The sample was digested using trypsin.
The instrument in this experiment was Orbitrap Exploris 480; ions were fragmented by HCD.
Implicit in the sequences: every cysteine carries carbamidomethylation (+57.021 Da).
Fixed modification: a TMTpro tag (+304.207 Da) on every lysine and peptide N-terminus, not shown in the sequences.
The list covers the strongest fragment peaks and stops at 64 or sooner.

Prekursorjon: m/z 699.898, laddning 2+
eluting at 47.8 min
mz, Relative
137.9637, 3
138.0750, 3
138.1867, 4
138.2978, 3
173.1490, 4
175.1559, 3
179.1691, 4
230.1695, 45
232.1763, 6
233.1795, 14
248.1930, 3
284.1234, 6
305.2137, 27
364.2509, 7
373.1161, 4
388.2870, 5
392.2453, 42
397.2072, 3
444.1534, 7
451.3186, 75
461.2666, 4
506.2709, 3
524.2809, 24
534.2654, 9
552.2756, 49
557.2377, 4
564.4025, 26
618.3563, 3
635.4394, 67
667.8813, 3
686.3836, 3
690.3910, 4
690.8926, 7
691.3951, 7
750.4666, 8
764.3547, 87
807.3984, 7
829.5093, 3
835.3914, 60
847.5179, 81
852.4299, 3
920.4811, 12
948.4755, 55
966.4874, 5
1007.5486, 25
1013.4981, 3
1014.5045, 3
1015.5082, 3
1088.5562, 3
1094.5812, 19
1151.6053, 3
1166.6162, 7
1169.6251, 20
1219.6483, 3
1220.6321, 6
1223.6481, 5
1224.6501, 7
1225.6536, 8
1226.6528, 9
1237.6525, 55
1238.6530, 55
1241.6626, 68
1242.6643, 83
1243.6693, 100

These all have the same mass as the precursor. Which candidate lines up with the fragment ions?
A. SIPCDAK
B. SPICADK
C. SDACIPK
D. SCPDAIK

D, i.e. SCPDAIK.

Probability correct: 99%
Annotation: 764.3547 (b4), 847.5179 (y5), 451.3186 (y1), 635.4394 (y3), 835.3914 (b5), 948.4755 (b6), 552.2756 (b2), 392.2453 (b1), 305.2137 (whole tag), 564.4025 (y2), 1007.5486 (y6), 524.2809 (a2), 920.4811 (a6), 534.2654 (b2-18), 750.4666 (y4), 691.3951 (precursor-18^2+ isotope), 444.1534 (internal CPDA), 690.8926 (precursor-18^2+), 807.3984 (a5), 364.2509 (a1), 284.1234 (internal PDA), 373.1161 (internal CPD), 829.5093 (y5-18), 397.2072 (internal PDAI)